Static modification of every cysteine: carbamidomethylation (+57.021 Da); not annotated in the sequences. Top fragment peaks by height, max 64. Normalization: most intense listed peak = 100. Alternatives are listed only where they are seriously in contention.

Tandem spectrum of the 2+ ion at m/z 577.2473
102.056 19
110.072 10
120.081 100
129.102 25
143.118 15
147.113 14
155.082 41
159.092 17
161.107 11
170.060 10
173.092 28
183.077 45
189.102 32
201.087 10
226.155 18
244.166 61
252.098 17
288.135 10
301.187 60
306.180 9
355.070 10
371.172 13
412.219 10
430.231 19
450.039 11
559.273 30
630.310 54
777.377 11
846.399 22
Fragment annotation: 147.113 [y1 +K]; 244.166 [y2 +P]; 301.187 [y3 +G]; 430.231 [y4 +E]; 559.273 [y5 +E]; 201.087 [b2 +EA]; 129.102 [y1-H2O]; 226.155 [y2-H2O]; 412.219 [y4-H2O]; 183.077 [b2-H2O]; 102.056 [a1]; 173.092 [a2]; 155.082 [GP internal]; 120.081 [imm(F)]
Best hit: EACFSEEGPK, probability 0.99
Mods: only the fixed ones; Chemical formula: C48H72N12O19S; Monoisotopic mass: 1152.4757 Da; Error: +3.7 ppm; Bonds covered: 6 of 9; Taxon: Equus caballus; Measured neutral mass: 1152.480 Da

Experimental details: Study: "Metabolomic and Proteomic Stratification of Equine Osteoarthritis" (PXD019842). Sample source (organism): Equus caballus. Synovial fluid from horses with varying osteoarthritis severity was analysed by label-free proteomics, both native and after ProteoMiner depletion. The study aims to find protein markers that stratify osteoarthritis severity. Sample details: material: synovial fluid; extract: ProteoMiner depleted. Digestion was done with trypsin. Acquired on Q Exactive.